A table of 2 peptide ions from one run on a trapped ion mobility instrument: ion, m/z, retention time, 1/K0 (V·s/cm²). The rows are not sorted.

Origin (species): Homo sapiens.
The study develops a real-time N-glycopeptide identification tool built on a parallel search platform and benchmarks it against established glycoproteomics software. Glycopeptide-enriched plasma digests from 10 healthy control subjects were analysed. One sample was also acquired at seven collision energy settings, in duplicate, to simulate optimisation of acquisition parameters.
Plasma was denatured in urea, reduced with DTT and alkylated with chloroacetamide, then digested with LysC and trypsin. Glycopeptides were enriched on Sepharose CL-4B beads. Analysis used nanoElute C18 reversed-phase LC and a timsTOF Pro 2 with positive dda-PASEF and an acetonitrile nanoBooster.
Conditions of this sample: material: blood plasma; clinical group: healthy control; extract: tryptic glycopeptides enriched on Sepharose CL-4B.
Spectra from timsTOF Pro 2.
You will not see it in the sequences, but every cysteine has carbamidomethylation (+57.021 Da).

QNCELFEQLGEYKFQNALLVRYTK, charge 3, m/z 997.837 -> 1/K0 1.037, RT 19.4 min
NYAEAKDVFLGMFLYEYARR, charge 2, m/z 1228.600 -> 1/K0 1.280, RT 21.5 min